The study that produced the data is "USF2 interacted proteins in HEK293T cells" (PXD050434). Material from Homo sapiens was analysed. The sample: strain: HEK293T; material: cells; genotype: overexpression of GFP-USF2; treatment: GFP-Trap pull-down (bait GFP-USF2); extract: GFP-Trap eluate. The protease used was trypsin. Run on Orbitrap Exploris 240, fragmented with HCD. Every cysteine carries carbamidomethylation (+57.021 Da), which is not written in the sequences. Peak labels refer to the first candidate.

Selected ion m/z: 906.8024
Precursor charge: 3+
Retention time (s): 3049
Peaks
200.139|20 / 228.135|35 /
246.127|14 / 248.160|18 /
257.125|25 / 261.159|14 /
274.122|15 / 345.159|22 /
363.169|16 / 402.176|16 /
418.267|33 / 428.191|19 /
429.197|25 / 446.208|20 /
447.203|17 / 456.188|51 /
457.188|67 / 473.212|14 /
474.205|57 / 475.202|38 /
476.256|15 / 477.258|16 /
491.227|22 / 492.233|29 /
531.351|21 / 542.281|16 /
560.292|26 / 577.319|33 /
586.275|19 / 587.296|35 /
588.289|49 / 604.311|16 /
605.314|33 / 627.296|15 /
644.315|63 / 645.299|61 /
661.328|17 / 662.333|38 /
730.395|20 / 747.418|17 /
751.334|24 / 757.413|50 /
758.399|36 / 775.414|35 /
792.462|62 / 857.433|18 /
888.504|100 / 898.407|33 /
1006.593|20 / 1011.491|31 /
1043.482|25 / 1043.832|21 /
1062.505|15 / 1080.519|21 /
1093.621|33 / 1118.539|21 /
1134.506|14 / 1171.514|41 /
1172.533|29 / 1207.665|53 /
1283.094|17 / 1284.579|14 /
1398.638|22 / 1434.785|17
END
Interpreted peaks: 248.16: y2 +TK, 418.27: y4 +GL, 531.35: y5 +L, 792.46: y7 +FN, 1006.59: y9 +TL, 1093.62: y10 +S, 1207.67: y11 +N, 1434.79: y13 +NL, 751.33: b7, 898.41: b8 +F, 1011.49: b9 +L, 1171.51: b10 +C, 586.28: b10++, 1284.58: b11 +I, 1398.64: b12 +N, 888.50: y8-NH3
Top hit: TTNPEHAFLCINLNSTLFNLGLTK
Posterior probability: 99%
PTMs: only the fixed ones | Precursor error: +0.3 ppm | Bonds covered: 13 of 23 | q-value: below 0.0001 | Source protein: Coiled-coil domain-containing protein 138 (CCDC138, Q96M89) | Location: 632-655 | Stretches of unproven order: T1-A7, T16-L17, F18-N19, G21-L22, T23-K24